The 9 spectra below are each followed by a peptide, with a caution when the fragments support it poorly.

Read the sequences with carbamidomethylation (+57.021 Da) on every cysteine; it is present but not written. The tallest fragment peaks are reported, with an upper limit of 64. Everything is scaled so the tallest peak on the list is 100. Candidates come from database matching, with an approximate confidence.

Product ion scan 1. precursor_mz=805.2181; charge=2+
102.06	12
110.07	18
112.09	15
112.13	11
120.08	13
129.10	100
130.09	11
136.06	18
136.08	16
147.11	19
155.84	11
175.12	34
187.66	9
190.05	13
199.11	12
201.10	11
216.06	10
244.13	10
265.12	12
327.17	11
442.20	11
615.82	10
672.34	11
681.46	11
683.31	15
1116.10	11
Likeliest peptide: not identified
Precursor neutral mass: 1608.422 Da

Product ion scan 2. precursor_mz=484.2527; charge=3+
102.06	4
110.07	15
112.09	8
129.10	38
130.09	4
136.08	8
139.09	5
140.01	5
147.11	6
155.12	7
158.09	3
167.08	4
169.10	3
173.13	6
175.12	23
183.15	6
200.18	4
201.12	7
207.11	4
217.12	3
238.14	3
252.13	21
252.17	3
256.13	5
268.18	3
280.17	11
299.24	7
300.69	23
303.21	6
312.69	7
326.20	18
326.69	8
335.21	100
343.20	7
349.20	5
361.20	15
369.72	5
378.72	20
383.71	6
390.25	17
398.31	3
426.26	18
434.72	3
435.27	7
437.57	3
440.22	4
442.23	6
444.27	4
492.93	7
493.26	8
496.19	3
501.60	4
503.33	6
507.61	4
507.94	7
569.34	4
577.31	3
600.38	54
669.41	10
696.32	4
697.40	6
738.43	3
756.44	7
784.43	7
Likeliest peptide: no reliable match
Precursor neutral mass: 1449.736 Da

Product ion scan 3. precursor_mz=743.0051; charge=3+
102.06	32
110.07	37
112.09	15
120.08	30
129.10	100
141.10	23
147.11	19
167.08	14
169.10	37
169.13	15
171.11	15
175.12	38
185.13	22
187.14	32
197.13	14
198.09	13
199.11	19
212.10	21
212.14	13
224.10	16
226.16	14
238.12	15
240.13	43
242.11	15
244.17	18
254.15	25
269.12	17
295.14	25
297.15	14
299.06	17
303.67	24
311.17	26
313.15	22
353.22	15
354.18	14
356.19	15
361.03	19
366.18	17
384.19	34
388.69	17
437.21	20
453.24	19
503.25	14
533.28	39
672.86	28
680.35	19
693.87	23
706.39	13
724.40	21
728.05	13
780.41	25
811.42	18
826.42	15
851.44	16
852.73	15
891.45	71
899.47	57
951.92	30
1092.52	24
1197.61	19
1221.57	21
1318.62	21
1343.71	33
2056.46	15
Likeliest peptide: no peptide assigned
Precursor neutral mass: 2225.993 Da

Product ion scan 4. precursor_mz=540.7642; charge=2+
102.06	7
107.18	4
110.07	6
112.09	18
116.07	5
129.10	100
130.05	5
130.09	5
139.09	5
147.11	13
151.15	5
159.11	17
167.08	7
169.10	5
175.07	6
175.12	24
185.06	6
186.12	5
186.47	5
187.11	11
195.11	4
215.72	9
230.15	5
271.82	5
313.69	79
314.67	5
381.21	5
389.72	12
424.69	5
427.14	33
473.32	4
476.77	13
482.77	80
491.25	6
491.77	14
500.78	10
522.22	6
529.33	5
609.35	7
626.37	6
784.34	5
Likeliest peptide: SVST(+79.97)PPRTR [leaning, 70%] / S(+79.97)VSTPPRTR [doubtful, 15%] / SVS(+79.97)TPPRTR [doubtful, 10%]
The site of the modification is ambiguous.
Protein: Exonuclease 1 (EXO1, Q9UQ84) | Taxon: Homo sapiens | Precursor neutral mass: 1079.514 Da
Marked peaks (best match):
- y1, 175.12
- y5, 626.37
- y5++, 313.69
- b2, 187.11
- y5-NH3, 609.35
- b2-H2O, 169.10
- a2, 159.11
- precursor-H3PO4++, 491.77
- immonium R-NH3, 112.09

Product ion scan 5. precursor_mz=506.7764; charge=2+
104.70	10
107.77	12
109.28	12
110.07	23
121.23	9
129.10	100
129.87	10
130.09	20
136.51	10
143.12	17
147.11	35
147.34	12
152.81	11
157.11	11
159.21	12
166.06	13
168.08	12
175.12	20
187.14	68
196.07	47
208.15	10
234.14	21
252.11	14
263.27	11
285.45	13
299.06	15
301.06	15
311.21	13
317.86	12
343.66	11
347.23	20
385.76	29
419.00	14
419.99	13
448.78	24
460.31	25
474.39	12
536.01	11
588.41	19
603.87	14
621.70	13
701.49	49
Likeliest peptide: GSS(+79.97)LKILSK [leaning, 80%] / GS(+79.97)SLKILSK [doubtful, 20%]
The site of the modification is ambiguous.
Protein: C-X-C chemokine receptor type 4 (CXCR4, P61073) | Taxon: Homo sapiens | Precursor neutral mass: 1011.538 Da
Marked peaks (best match):
- y1, 147.11
- y2, 234.14
- y3, 347.23
- y4, 460.31
- y5, 588.41
- y6, 701.49
- y1-H2O, 129.10
- y1-NH3, 130.09
- y7-H3PO4++, 385.76

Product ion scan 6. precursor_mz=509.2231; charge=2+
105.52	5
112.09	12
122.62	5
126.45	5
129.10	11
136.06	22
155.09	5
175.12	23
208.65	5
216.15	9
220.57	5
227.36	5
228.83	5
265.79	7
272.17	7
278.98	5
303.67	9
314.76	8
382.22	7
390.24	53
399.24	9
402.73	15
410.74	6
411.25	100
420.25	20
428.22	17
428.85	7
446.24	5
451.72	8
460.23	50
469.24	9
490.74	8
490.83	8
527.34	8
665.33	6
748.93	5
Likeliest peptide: S(+79.97)RS(+79.97)VRPR [confident, 99%]
Protein: Upstream-binding protein 1 (UBP1, Q9NZI7) | Taxon: Homo sapiens | Precursor neutral mass: 1016.432 Da
Marked peaks:
- y1, 175.12
- y2, 272.17
- y4, 527.34
- y3-NH3, 411.25
- precursor-H3PO4++, 460.23
- immonium R-NH3, 112.09

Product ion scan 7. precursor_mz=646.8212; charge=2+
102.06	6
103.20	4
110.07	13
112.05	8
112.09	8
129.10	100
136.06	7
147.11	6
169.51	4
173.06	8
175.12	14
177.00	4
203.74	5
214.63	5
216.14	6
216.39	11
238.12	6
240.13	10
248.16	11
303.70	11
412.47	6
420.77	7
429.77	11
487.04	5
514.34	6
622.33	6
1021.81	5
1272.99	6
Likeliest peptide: no peptide assigned
Precursor neutral mass: 1291.628 Da

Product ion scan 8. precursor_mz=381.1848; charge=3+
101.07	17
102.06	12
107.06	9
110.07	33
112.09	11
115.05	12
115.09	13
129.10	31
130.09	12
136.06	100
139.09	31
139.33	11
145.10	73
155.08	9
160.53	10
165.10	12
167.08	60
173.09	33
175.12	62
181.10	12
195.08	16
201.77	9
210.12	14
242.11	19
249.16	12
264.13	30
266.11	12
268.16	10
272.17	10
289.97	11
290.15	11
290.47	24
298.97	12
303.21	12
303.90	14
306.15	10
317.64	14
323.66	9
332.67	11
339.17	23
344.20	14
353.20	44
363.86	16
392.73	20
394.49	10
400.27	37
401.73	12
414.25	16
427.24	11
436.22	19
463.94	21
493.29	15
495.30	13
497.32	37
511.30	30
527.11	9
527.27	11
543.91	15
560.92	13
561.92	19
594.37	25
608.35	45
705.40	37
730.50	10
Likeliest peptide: no confident match
Precursor neutral mass: 1140.533 Da

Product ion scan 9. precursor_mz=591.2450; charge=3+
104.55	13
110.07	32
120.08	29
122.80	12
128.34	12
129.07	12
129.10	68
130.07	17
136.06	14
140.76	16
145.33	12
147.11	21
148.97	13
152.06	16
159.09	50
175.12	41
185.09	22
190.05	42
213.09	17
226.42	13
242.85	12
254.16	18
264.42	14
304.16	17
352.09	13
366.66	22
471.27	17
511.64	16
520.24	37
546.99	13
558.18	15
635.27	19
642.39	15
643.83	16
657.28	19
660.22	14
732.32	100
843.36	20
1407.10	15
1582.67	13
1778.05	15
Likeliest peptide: SGKDS(+79.97)EAWVPDSEER [tentative, 55%] / S(+79.97)GKDSEAWVPDSEER [tentative, 45%]
The site of the modification is ambiguous.
Protein: Coiled-coil domain-containing protein 97 (CCDC97, Q96F63) | Taxon: Homo sapiens | Precursor neutral mass: 1770.713 Da
Marked peaks (best match):
- y1, 175.12
- y2, 304.16
- y4, 520.24
- y5, 635.27
- y6, 732.32
- y6++, 366.66
- b7-H3PO4, 657.28
- b8-H3PO4, 843.36
- immonium W, 159.09

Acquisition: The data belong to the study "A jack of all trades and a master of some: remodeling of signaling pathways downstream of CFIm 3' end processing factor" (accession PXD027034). The origin of the sample is Homo sapiens. MS/MS acquired on Q Exactive HF.